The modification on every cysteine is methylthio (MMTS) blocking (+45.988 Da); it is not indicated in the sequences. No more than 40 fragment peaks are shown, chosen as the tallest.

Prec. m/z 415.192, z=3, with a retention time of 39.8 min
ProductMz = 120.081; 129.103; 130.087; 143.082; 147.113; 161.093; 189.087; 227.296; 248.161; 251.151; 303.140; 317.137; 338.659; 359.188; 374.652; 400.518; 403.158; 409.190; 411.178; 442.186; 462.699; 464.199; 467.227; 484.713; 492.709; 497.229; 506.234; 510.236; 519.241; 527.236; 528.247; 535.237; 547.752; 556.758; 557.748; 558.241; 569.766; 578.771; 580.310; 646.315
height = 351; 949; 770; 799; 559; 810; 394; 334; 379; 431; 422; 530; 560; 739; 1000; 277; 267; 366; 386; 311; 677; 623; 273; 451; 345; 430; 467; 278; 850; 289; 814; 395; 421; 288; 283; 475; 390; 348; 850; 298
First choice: STLVGHDTFTK, carrying a calcium ion in place of two protons (+37.947 Da) at an undetermined site (90%)
From protein: Streptavidin (P22629)
Fragment matches: immonium F at 120.08, y1-H2O at 129.10, y1-NH3 at 130.09, y1 at 147.11, a2 at 161.09, b2 at 189.09, y2 at 248.16, b7++ at 374.65, parent-H2O+++ at 409.19, y8-H2O++ at 462.70, y9-H2O++ at 519.24, y9++ at 528.25, y10-H2O++ at 569.77, y10++ at 578.77

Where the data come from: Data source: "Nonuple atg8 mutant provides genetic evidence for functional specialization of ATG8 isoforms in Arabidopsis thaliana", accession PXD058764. Sample species: Arabidopsis thaliana. The sample: strain: Col-0; material: seedlings, 7-day-old; extract: streptavidin pull-down of biotinylated proteins, on-bead trypsin digest. The digest was prepared with trypsin. Acquired on Orbitrap Exploris 480 with HCD.